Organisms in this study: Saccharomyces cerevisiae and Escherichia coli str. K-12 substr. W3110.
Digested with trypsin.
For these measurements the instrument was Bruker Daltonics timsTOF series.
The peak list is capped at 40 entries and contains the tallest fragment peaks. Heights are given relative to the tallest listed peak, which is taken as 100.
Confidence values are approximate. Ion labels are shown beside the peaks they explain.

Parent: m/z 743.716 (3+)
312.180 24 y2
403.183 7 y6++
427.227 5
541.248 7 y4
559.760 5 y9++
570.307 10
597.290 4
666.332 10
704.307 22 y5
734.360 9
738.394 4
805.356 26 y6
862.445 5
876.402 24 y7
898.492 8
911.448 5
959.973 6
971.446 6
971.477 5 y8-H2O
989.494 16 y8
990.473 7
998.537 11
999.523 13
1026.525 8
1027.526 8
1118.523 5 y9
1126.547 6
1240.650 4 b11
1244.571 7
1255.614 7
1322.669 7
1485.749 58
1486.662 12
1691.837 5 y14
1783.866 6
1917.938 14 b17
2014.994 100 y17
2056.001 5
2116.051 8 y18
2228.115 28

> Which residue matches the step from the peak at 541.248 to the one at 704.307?
The step is 163.059; tyrosine (Y) has residue mass 163.063 and matches it.

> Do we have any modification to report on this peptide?
No, none.

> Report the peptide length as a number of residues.
Peptide length = 19 residues.

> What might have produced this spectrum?
ITPPEKLNFAEIATYNDHR [0.99]

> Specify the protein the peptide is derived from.
3-phosphoshikimate 1-carboxyvinyltransferase (aroA, P0A6D4, Escherichia coli), residues 368 to 386.

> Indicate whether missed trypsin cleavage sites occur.
1, located after K6.

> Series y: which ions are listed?
y2, y4, y5, y6, y7, y8, y9, y14, y17 and y18.

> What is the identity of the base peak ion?
At m/z 2014.994 the ion is y17, which denotes the last 17 residues (PPEKLNFAEIATYNDHR), charge 1+.